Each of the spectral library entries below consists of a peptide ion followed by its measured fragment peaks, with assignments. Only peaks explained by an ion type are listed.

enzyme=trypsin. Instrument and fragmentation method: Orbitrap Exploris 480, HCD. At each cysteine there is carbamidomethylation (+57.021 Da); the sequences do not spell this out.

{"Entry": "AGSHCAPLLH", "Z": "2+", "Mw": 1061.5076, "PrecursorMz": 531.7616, "peaks": [[110.071, 84, "immonium H"], [156.077, 100, "y1"], [198.087, 5, "b3-H2O"], [225.099, 4, "internal-SH"], [251.151, 5, "y2-H2O"], [269.161, 15, "y2"], [325.163, 6, "a4"], [353.157, 5, "b4"], [424.217, 5, "y7++"], [479.297, 9, "y4"], [513.187, 12, "b5"], [550.335, 5, "y5"], [556.229, 5, "a6"], [584.224, 23, "b6"], [681.277, 4, "b7"], [710.365, 7, "y6"], [766.366, 5, "a8"], [794.360, 16, "b8"], [907.446, 7, "b9"]]}
Est. probability: 99%

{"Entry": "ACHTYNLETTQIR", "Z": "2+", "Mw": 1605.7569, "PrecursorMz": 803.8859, "peaks": [[110.071, 100, "immonium H"], [136.076, 20, "immonium Y"], [175.119, 44, "y1"], [232.075, 7, "b2"], [239.114, 30, "internal-HT"], [298.097, 14, "internal-CH"], [369.134, 41, "b3"], [416.263, 10, "y3"], [452.173, 11, "b4-H2O"], [470.182, 25, "b4"], [517.312, 8, "y4"], [615.233, 12, "b5-H2O"], [618.357, 30, "y5"], [633.249, 8, "b5"], [679.346, 54, "y11-H2O++"], [688.354, 31, "y11++"], [747.399, 30, "y6"], [759.362, 8, "y12-H2O++"], [794.881, 24, "precursor-H2O++"], [795.378, 43, "precursor-NH3++"], [860.489, 23, "y7"], [974.525, 47, "y8"], [1137.589, 82, "y9"], [1220.639, 8, "y10-H2O"], [1238.638, 80, "y10"], [1375.697, 19, "y11"]]}
Est. probability: 99%